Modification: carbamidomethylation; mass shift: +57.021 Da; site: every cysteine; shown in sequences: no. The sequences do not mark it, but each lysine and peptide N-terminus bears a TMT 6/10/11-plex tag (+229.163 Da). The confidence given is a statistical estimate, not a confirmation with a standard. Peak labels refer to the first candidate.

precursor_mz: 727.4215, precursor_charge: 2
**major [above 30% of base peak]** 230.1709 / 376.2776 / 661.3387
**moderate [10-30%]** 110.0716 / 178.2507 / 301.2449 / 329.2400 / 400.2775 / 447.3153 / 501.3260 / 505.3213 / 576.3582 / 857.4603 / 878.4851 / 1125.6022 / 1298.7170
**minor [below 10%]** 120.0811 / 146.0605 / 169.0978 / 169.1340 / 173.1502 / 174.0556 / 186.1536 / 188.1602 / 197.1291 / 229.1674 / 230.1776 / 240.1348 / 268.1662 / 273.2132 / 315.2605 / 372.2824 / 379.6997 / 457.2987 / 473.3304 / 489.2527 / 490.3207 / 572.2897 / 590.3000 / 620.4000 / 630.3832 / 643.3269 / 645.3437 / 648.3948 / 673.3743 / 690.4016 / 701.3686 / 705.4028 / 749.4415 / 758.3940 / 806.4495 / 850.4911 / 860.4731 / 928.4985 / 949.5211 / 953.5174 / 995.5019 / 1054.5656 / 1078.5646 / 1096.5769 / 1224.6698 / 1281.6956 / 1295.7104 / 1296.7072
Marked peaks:
- y1, 376.2776
- y2, 505.3213
- y3, 576.3582
- y4, 705.4028
- y5, 806.4495
- y6, 953.5174
- y7, 1054.5656
- y8, 1125.6022
- b1, 329.2400
- b2, 400.2775
- b3, 501.3260
- b4, 648.3948
- b5, 749.4415
- b6, 878.4851
- b7, 949.5211
- b8, 1078.5646
- b4-18, 630.3832
- b6-18, 860.4731
- a1, 301.2449
- a2, 372.2824
- a3, 473.3304
- a4, 620.4000
- a6, 850.4911
- immonium F, 120.0811
- whole tag, 230.1709
Proposed peptides:
1) VATFTEAEK	99%
Modifications: only the fixed ones
Chemical formula: C60[13C]8H110N12[15N]2O20
Calculated mass: 1452.8230 Da
Mass error: +3.8 ppm
Backbone bonds with an ion: 8 of 8
Observed mass: 1452.828 Da

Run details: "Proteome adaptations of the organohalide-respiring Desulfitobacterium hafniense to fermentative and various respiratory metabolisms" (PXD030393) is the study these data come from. Sample origin: Desulfitobacterium hafniense DCB-2. Experimental condition: strain: DCB-2; material: cells; extract: OFF-Gel peptide fraction; fraction: 02. The digest was prepared with trypsin. Instrument: Orbitrap Fusion Lumos; fragmentation: HCD.